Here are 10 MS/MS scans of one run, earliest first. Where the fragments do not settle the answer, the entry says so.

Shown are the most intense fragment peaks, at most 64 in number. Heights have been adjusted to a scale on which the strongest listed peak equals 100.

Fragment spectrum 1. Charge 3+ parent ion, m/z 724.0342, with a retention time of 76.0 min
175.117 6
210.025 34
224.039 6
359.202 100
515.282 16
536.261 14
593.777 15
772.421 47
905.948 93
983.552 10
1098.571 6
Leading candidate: LADRVLVTDDNPRTEDPSR picked at isotope +1
Estimated probability: 60%
Not ruled out: none
Peak annotations: 175.117 is y1+, 359.202 is y3+, 536.261 is y9++, 593.777 is y10++, 905.948 is b16++, 983.552 is b9+, 1098.571 is b10+

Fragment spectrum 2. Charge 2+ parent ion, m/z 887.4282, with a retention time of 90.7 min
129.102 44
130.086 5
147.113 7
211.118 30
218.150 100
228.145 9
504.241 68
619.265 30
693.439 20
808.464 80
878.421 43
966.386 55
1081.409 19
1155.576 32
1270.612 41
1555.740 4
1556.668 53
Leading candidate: ARPVGVLN[Deamidated]MTDDGGGDAK
Estimated probability: 90%
Not ruled out: none
Peak annotations: 129.102 is y1-H2O+, 130.086 is y1-NH3+, 147.113 is y1+, 211.118 is b2-NH3+, 218.150 is y2+, 228.145 is b2+, 504.241 is y6+, 619.265 is y7+, 693.439 is b7+, 808.464 is b8+, 878.421 is prec-H2O++, 966.386 is y10+, 1081.409 is y11+, 1155.576 is b11+, 1270.612 is b12+

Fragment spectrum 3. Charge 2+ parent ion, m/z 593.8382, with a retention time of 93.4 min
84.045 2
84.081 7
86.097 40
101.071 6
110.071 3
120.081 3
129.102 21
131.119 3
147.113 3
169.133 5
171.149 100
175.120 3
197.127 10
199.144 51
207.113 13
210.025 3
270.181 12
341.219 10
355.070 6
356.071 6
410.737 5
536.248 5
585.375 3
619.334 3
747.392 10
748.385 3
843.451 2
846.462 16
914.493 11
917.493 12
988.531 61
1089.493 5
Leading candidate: VVAAVQEQ[Deamidated]LTK
Estimated probability: 85%
Not ruled out: VVAAVQ[Deamidated]EQLTK - 10%
The site of the modification is ambiguous.
Peak annotations for the first candidate: 84.045 is imm(E-H2O), 84.081 is imm(K-NH3), 86.097 is imm(L/I), 101.071 is imm(Q), 129.102 is y1-H2O+, 147.113 is y1+, 171.149 is a2+, 199.144 is b2+, 270.181 is b3+, 341.219 is b4+, 619.334 is y5+, 747.392 is y6+, 846.462 is y7+, 917.493 is y8+, 988.531 is y9+

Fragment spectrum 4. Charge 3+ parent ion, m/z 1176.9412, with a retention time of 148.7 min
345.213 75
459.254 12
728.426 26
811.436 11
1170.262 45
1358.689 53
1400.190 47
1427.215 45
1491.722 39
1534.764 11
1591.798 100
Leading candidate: GKLFVEHGQEIYNGQIVGQNSRDNDLGVNPTK picked at isotope +2
Estimated probability: 60%
Not ruled out: none
Peak annotations: 345.213 is y3+, 459.254 is y4+, 728.426 is y7+, 811.436 is b7+, 1170.262 is prec-H2O+++, 1358.689 is y25++, 1400.190 is b25++, 1427.215 is y26++, 1491.722 is y27++, 1534.764 is b28++, 1591.798 is b29++

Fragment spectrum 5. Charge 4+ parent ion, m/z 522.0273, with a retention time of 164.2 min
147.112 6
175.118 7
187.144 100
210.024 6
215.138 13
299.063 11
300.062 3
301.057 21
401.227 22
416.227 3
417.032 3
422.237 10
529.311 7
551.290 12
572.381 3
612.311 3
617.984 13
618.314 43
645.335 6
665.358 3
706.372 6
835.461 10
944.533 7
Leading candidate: TIQSMIDKNAFGLKDAGFK picked at isotope +1
Estimated probability: 90%
Not ruled out: none
Peak annotations: 147.112 is y1+, 187.144 is a2+, 215.138 is b2+, 422.237 is y4+, 665.358 is y6+, 835.461 is y8+

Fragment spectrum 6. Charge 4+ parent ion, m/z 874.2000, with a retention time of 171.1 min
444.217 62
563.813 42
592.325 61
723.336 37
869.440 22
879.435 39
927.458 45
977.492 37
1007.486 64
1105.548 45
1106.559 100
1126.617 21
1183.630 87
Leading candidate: N[Deamidated]GDFGDKTGVVLGHEGIGVVQEVGPGVTSLKPGDR picked at isotope +2
Estimated probability: 60%
Not ruled out: none
Peak annotations: 444.217 is y4+, 563.813 is y11++, 592.325 is y12++, 869.440 is prec-NH3++++, 927.458 is b19++, 1105.548 is b22++, 1106.559 is b34+++, 1126.617 is y11+, 1183.630 is y12+

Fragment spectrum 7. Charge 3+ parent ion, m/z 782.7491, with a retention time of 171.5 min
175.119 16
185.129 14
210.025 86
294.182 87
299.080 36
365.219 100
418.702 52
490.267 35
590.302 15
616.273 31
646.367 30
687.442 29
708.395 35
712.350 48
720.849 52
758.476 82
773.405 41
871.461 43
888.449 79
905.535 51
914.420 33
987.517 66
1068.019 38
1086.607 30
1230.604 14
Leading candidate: LAEHFHTLFTNEFAIDALKK picked at isotope +1
Estimated probability: 90%
Not ruled out: none
Peak annotations: 185.129 is b2+, 418.702 is b7++, 590.302 is b10-H2O++, 687.442 is y6+, 720.849 is b12++, 758.476 is y7+, 905.535 is y8+

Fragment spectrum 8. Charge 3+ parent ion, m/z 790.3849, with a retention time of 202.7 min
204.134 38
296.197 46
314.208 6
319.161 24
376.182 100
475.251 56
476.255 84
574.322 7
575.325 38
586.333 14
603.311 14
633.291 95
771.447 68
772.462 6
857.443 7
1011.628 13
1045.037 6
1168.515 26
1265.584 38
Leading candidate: GVINVGLEGTYPPFSFQDENGK picked at isotope +1
Estimated probability: 55%
Not ruled out: none
Peak annotations: 204.134 is y2+, 633.291 is y11++, 1168.515 is y10+, 1265.584 is y11+

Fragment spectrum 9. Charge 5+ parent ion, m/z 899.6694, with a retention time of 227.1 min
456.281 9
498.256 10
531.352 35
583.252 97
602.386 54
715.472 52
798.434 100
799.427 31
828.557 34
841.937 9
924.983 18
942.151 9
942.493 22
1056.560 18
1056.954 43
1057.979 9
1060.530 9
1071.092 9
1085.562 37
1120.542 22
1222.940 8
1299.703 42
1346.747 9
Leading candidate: DNIKVEVPGDATSWC[Carbamidomethyl]KPQVDLTITRPAWDNQELLAGLLTK picked at isotope +2
Estimated probability: 55%
Not ruled out: none
Peak annotations: 456.281 is int(KVEV), 531.352 is y5+, 602.386 is y6+, 715.472 is y7+, 798.434 is b7+, 828.557 is y8+, 942.151 is b25+++, 942.493 is b25+++ isotope, 1120.542 is b20++, 1346.747 is y24++

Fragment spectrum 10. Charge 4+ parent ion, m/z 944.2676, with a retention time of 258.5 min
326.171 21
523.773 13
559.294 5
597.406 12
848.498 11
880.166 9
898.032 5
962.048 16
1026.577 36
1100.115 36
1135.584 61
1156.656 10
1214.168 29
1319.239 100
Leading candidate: VEVRPNGPQSAPIDLFEQVDELRQSGLSLPLLVR picked at isotope +2
Estimated probability: 90%
Not ruled out: none
Peak annotations: 326.171 is int(PID), 523.773 is b10-H2O++, 559.294 is b11-H2O++, 597.406 is y5+, 848.498 is y15++, 898.032 is y16++, 962.048 is y17++, 1026.577 is y18++, 1100.115 is y19++, 1135.584 is b11+, 1156.656 is y20++, 1214.168 is y21++, 1319.239 is y23++

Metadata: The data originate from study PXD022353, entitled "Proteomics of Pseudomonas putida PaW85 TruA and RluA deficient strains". Biological source: Pseudomonas putida KT2440. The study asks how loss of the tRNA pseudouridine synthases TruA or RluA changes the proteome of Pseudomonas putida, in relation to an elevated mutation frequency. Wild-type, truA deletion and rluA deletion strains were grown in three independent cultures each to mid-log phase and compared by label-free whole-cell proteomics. Protease for the digest: trypsin. The mass spectrometer was LTQ Orbitrap XL.